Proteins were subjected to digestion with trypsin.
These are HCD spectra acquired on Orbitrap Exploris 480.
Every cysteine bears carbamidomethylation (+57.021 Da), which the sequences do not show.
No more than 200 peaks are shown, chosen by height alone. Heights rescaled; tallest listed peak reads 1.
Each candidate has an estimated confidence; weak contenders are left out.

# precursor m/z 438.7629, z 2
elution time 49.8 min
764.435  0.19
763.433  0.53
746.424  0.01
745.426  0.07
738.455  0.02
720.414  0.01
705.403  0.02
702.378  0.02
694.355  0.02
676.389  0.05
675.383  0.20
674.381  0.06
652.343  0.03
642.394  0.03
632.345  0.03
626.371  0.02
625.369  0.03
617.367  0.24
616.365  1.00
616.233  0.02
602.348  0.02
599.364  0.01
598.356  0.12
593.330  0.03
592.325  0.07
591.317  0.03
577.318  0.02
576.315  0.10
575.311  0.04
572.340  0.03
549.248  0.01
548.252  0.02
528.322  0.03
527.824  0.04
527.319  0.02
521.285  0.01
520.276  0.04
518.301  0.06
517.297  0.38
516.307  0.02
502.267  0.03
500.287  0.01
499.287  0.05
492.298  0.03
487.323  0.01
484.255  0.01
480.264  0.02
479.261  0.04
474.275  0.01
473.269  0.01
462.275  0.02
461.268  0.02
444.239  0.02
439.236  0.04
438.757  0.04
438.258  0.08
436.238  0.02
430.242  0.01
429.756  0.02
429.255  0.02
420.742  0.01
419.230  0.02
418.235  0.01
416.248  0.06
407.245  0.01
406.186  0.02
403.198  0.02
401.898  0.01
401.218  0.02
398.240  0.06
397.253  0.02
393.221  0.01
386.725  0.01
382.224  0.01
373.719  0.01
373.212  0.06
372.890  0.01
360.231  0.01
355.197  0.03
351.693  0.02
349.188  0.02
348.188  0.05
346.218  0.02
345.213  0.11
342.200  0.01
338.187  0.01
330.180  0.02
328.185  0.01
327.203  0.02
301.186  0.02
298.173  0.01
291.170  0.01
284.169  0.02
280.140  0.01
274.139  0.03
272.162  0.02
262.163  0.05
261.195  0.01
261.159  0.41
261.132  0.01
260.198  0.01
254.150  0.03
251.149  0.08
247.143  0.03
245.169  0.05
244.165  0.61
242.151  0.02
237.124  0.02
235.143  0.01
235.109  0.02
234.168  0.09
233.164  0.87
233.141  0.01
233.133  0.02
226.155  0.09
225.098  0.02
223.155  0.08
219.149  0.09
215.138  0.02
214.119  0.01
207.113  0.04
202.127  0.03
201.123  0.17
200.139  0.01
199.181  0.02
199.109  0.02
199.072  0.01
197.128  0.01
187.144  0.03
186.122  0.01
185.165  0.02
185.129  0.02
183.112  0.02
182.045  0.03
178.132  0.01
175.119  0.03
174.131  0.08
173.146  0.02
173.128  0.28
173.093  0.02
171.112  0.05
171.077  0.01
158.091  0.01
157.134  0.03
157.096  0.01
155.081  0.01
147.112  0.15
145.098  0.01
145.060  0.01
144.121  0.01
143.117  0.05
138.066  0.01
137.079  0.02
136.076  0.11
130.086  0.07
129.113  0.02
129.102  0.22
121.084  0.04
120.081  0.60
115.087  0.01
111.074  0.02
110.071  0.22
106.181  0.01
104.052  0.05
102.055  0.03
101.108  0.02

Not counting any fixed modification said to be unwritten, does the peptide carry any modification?
No modifications to list.

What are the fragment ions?
101.108 imm. K, 120.081 imm. F, 121.084 imm. F M+1, 129.102 y1-H2O, 130.086 y1-NH3, 145.098 internal TA-CO, 147.112 y1, 155.081 internal TA-H2O, 171.112 internal TP-CO, 173.093 internal TA, 173.128 internal VT-CO, 174.131 internal VT-CO M+1, 183.112 internal VT-H2O, 199.109 internal TP, 201.123 internal VT, 202.127 internal VT M+1, 219.149 internal FV-CO, 226.155 y2-H2O, 233.164 a2, 234.168 a2 M+1, 244.165 y2, 245.169 y2 M+1, 247.143 internal FV, 254.150 internal VTA-H2O, 261.159 b2, 262.163 b2 M+1, 272.162 internal VTA, 274.139 internal TAT, 327.203 y3-H2O, 328.185 y3-NH3, 330.180 internal FVT-H2O, 345.213 y3, 346.218 y3 M+1, 348.188 internal FVT, 349.188 internal FVT M+1, 360.231 b3, 373.212 y7-H2O^2+, 382.224 y7^2+, 398.240 y4-H2O, 416.248 y4, 419.230 internal FVTA, 499.287 y5-H2O, 500.287 y5-H2O M+1, 517.297 y5, 518.301 y5 M+1, 598.356 y6-H2O, 599.364 y6-H2O M+1, 616.365 y6, 617.367 y6 M+1, 745.426 y7-H2O, 746.424 y7-H2O M+1, 763.433 y7, 764.435 y7 M+1

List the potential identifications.
IFVTATPK
Est. probability: 99%
Lower-ranked matches: none

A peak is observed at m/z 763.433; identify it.
The identity of the m/z 763.433 peak is y7: the last 7 residues (FVTATPK), charge 1+.